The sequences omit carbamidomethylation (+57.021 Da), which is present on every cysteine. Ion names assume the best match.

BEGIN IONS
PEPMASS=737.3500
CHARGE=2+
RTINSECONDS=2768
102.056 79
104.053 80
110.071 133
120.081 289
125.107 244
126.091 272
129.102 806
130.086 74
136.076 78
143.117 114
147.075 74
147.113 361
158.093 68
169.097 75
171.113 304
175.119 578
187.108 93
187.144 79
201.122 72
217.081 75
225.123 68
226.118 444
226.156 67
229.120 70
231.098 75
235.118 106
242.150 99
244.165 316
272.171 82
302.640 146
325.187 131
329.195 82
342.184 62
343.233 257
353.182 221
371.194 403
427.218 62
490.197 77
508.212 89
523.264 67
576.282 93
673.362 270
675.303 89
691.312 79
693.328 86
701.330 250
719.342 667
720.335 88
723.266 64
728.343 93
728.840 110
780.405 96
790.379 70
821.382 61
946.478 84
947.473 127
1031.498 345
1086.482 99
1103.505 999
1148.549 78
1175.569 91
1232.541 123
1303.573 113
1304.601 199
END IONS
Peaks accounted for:
y1	147.11
y2	244.17
y5	576.28
y6	691.31
y7	790.38
y10	1103.51
y11	1232.54
y12	1303.57
b1	171.11
b2	242.15
b3	371.19
y1-18	129.10
y1-17	130.09
y2-18	226.16
y10-17	1086.48
b2-17	225.12
b3-18	353.18
a1	143.12
precursor-18^2+	728.34
precursor-17^2+	728.84
imm. E	102.06
imm. M	104.05
Assignment: [Acetyl]-KAEPSEVDMNSPK
Conf.: 0.99
Mods: acetylation on the N-terminus | Matched intensity: 42% | Cleavages seen: 8 of 12 | Precursor neutral mass: 1472.685 Da | Order taken from the database: P4-E6, M9-S11

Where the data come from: The origin of the sample is Homo sapiens. Conditions of this sample: strain: OVISE; material: cultured cells; genotype: ARID1A mutant with tet-inducible wild-type ARID1A; treatment: doxycycline (ARID1A induction); dose: 1 µg/ml; time: 96 h; medium: RPMI 1640 with 10% fetal calf serum. Enzyme: trypsin. Fragmented using HCD.